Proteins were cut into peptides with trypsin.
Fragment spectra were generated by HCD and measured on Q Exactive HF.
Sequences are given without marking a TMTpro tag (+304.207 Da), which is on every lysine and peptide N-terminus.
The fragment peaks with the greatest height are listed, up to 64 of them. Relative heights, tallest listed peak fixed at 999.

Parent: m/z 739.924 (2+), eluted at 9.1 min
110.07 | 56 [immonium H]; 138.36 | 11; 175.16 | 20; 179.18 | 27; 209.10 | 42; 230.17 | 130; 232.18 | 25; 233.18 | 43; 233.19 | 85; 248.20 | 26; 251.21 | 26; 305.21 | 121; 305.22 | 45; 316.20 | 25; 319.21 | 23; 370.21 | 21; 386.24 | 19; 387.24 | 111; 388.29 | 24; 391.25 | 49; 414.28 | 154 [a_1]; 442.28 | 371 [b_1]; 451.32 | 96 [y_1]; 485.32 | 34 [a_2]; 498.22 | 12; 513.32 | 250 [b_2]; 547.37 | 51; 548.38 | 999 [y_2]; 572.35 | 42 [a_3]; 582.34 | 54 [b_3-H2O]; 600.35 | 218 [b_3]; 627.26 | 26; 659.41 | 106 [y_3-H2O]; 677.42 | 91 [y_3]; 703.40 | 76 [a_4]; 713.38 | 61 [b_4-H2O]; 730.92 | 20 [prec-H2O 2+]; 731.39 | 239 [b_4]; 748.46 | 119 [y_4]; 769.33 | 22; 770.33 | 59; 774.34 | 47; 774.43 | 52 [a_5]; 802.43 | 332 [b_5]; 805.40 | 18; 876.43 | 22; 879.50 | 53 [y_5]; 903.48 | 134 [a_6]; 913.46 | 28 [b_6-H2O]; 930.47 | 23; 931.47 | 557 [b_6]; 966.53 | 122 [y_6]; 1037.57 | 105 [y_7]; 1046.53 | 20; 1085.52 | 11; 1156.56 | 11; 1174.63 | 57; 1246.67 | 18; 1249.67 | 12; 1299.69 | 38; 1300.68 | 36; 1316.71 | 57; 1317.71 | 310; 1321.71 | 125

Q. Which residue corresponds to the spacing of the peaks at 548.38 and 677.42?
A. The residue mass of glutamate (E) is 129.04, which matches the gap of 129.04.

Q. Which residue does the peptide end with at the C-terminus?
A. Lysine (K).

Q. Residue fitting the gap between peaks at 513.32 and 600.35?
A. Peak-to-peak difference 87.03; matches serine (S), residue mass 87.03.

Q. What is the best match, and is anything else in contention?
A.
* HASMAEPK [99%]

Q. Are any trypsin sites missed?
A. No, none.